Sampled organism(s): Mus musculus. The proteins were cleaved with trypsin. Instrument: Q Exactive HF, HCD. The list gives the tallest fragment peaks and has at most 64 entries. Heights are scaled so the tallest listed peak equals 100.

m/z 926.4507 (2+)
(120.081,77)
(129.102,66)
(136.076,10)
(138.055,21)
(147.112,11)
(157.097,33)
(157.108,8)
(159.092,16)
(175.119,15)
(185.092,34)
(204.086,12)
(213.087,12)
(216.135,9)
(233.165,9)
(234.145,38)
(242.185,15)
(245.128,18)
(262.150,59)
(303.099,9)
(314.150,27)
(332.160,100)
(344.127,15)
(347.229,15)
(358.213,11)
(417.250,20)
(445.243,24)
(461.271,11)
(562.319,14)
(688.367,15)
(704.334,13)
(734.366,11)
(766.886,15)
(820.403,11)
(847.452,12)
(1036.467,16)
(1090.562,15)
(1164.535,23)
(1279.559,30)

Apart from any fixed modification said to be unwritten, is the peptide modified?
No modification to report.

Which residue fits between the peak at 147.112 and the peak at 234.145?
Delta = 87.033; match: serine (S) (residue mass 87.032).

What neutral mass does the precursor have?
1850.887 Da, which is the difference m/z − 1.00728 multiplied by 2.

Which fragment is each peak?
147.11 -> y1, 234.15 -> y2, 347.23 -> y3, 461.27 -> y4, 562.32 -> y5, 820.40 -> y7, 1164.54 -> y11, 1279.56 -> y12, 704.33 -> y13^2, 185.09 -> b2, 332.16 -> b3, 445.24 -> b4, 688.37 -> b6, 129.10 -> y1-H2O, 216.14 -> y2-H2O, 314.15 -> b3-H2O, 157.10 -> a2, 417.25 -> a4, 242.19 -> internal LK, 245.13 -> internal PF, 358.21 -> internal PFL, 120.08 -> F immonium

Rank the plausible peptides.
SPFLKDGASEEETNLSK [near certain]

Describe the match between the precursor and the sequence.
The m/z should be 926.4522 in theory, so the error is -1.6 ppm.

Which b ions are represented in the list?
b2, b3, b4 and b6.

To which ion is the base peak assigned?
The ion b3 accounts for m/z 332.160: the first 3 residues (SPF), charge 1+.